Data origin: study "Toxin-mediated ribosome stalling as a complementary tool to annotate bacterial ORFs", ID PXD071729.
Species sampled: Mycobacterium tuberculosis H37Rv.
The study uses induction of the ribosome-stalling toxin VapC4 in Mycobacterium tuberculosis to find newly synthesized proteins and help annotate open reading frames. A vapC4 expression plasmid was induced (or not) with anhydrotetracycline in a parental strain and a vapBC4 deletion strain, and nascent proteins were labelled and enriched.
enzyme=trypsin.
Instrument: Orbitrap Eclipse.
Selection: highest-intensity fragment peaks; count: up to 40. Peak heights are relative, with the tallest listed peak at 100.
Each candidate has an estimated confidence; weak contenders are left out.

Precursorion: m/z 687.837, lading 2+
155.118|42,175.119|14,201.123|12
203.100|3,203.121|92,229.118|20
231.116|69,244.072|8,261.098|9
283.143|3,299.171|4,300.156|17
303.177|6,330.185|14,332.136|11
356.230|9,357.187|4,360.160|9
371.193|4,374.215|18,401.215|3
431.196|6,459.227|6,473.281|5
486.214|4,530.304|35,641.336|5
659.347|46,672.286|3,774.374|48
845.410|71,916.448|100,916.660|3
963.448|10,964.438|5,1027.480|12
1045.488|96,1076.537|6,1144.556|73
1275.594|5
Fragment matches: 916.45 -> y9, 1045.49 -> y10, 203.12 -> a2, 1144.56 -> y11, 845.41 -> y8, 231.12 -> b2, 774.37 -> y7, 659.35 -> y6, 530.30 -> y5, 229.12 -> internal-VE, 374.22 -> y3, 300.16 -> internal-VEA, 175.12 -> y1, 330.19 -> b3, 201.12 -> internal-VE-CO, 1027.48 -> y10-H2O, 360.16 -> internal-MVE, 431.20 -> internal-MVEA, 459.23 -> b4, 303.18 -> y2, 1275.59 -> y12, 641.34 -> y6-H2O, 473.28 -> y4, 371.19 -> internal-VEAA, 357.19 -> y3-NH3, 299.17 -> internal-VAQ
Plausible peptides:
1) VMVEAADEGVAQR (99%)
Chemical formula: C56H95N17O21S; Explained intensity: 87%; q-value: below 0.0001; Source protein: Phosphoglucosamine mutase (glmM, P9WN41); Position in protein: 423-435; Species: Mycobacterium tuberculosis; Residues the ladder does not order: none